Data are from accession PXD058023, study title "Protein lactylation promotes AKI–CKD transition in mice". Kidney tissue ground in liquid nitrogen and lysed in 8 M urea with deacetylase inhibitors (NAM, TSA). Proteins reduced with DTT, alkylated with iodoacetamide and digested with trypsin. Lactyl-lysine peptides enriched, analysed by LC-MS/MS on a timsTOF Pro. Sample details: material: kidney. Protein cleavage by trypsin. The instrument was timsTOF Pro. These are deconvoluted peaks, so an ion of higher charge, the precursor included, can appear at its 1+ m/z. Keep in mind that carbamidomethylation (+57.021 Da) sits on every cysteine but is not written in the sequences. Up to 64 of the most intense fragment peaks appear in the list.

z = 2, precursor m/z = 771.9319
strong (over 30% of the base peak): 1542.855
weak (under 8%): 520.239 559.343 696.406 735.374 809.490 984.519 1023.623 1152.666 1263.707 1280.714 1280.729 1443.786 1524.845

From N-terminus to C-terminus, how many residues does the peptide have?
Number of residues: 12.

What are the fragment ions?
520.239 -> b4; 559.343 -> y5; 696.406 -> y6; 809.490 -> y7; 984.519 -> b7; 1023.623 -> y8; 1152.666 -> y9; 1263.707 -> y10-NH3; 1280.714 -> y10; 1443.786 -> y11; 1542.855 -> parent

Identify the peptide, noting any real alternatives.
VYQEK[hydroxyisobutyryl]IHVALEK (90%)

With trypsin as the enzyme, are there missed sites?
It has none.

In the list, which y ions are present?
y5, y6, y7, y8, y9, y10 and y11.

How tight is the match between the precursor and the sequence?
The m/z should be 771.9299 in theory, so the error is +2.5 ppm.

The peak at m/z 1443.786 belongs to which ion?
Ion y11 is the peak at m/z 1443.786: the last 11 residues (YQEKIHVALEK), charge 1+.